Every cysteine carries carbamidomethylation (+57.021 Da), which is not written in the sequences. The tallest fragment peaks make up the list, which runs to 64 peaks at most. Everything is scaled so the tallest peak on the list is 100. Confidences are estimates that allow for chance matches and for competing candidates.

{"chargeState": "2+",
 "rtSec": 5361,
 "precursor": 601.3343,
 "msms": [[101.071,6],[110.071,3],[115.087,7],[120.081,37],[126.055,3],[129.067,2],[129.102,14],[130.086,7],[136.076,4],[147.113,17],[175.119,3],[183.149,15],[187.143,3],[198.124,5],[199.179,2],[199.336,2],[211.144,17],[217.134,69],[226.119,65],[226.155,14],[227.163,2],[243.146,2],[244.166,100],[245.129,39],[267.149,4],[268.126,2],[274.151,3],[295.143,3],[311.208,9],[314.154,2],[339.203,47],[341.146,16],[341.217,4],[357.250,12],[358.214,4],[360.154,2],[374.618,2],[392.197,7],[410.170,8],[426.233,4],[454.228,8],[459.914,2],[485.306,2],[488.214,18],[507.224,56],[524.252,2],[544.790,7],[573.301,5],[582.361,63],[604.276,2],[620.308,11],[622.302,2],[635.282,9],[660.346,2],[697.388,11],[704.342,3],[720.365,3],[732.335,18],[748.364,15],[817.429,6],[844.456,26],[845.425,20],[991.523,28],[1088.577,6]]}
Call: IPFFDPQIPK
Probability: 99%
Not ruled out: none in contention
Mods: none
Molecular formula: C60H88N12O14
Mass error: -0.2 ppm
Protein match: Beta-casein (CSN2, P05814)
Residues: 123-132
Labelled peaks:
- Imm-Q, 101.071
- Imm-F, 120.081
- y1-H2O, 129.102
- y1-NH3, 130.086
- y1, 147.113
- a2, 183.149
- internal PQ-CO, 198.124
- b2, 211.144
- internal PF-CO, 217.134
- internal PQ, 226.119
- y2-H2O, 226.155
- y2, 244.166
- internal PF, 245.129
- internal FF-CO, 267.149
- internal FF, 295.143
- internal PQI, 339.203
- internal DPQ, 341.146
- y3, 357.250
- b3, 358.214
- internal FDP, 360.154
- internal PFF, 392.197
- internal FFD, 410.170
- internal DPQI, 454.228
- y4, 485.306
- internal FDPQ, 488.214
- internal PFFD, 507.224
- y9++, 544.790
- y5, 582.361
- internal PFFDP, 604.276
- b5, 620.308
- y6, 697.388
- internal PFFDPQ, 732.335
- a7, 817.429
- y7, 844.456
- b7, 845.425
- y8, 991.523
- y9, 1088.577

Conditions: Material from Homo sapiens was analysed. Fragmentation: HCD.